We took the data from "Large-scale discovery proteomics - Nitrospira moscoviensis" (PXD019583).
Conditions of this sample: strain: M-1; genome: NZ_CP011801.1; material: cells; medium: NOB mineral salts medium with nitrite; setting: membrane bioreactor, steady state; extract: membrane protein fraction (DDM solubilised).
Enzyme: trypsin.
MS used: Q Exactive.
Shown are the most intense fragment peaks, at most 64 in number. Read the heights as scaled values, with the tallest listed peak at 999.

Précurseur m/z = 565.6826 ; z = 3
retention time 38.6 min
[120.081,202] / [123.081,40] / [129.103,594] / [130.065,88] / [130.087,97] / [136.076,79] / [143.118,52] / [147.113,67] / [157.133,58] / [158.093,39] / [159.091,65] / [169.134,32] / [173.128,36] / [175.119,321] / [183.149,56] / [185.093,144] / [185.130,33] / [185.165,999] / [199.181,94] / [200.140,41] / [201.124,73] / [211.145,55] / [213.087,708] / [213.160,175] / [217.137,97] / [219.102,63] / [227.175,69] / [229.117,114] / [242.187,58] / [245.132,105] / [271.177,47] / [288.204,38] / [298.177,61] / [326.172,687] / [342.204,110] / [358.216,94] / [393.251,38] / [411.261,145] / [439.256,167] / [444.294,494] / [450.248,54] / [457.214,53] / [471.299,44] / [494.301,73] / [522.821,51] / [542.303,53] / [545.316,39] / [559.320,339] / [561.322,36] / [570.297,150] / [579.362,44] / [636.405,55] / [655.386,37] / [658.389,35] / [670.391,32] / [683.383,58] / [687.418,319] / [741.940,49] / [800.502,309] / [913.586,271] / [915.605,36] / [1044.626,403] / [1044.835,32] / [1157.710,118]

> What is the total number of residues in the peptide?
Residue count: 15.

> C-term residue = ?
Arginine (R)

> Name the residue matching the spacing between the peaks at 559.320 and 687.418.
Subtraction gives 128.098, which matches the residue mass of lysine (K) (128.095).

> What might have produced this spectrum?
VIPDLIMLLKDGVLR
How sure: 99%

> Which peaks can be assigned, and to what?
175.119 [y1 +R] | 288.204 [y2 +L] | 444.294 [y4 +GV] | 559.320 [y5 +D] | 687.418 [y6 +K] | 800.502 [y7 +L] | 913.586 [y8 +L] | 1044.626 [y9 +M] | 522.821 [y9++] | 1157.710 [y10 +I] | 579.362 [y10++] | 741.940 [y13++ +PDL] | 213.160 [b2 +VI] | 158.093 [y1-NH3] | 271.177 [y2-NH3] | 670.391 [y6-NH3] | 185.165 [a2] | 183.149 [internal IP-CO] | 185.093 [internal PD-CO] | 199.181 [internal LI-CO] | 201.124 [internal DL-CO] | 211.145 [internal IP] | 213.087 [internal PD] | 217.137 [internal IM-CO] | 227.175 [internal LI] | 229.117 [internal DL] | 242.187 [internal LK] | 245.132 [internal IM] | 326.172 [internal IPD] | 342.204 [internal DLI] | 358.216 [internal LIM] | 439.256 [internal IPDL] | 471.299 [internal LIML] | 570.297 [internal PDLIM] | 683.383 [internal PDLIML]

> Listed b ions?
b2.

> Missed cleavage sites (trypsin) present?
Missed sites: 1, after K10.

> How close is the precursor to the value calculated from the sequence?
Calc. m/z 565.6794, error +5.6 ppm.